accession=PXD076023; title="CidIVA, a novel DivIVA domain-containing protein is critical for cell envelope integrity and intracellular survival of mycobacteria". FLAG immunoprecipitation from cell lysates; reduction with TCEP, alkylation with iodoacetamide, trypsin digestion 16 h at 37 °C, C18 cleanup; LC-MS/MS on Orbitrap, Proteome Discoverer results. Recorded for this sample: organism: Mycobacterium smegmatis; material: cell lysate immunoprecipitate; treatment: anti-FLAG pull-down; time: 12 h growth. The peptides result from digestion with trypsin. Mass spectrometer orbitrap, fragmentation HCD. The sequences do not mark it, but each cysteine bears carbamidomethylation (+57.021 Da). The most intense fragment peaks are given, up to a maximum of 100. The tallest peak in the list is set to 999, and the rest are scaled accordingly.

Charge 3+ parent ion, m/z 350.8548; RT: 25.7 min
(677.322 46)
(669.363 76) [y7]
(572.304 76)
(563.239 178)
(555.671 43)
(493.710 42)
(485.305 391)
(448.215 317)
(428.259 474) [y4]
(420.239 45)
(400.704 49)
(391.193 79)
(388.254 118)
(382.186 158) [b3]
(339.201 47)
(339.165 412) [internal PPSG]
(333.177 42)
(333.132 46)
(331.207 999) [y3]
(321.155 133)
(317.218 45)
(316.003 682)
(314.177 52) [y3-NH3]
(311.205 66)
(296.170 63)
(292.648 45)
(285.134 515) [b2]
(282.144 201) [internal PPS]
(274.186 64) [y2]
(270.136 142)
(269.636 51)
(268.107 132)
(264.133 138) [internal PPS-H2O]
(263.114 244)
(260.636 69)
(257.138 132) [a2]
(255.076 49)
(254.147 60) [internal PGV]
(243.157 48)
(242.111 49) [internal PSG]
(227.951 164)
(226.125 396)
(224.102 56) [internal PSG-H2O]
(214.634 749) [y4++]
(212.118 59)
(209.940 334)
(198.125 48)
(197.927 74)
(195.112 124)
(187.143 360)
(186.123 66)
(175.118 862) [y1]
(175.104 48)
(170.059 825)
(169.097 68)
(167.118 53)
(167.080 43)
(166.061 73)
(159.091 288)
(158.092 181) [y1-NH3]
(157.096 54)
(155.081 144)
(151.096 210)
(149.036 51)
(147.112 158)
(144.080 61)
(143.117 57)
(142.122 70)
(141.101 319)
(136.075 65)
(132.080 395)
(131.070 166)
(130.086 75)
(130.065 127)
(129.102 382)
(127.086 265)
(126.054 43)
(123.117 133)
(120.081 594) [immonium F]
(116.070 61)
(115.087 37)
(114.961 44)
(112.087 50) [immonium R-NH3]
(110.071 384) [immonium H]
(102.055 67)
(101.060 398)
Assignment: FHPPSGPGVR
Estimated confidence: confident
Modified residues: none
Molecular formula: C48H71N15O12
Monoisotopic mass: 1049.5407 Da
Bond coverage: 6 of 9
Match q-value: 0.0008
Precursor neutral mass: 1049.543 Da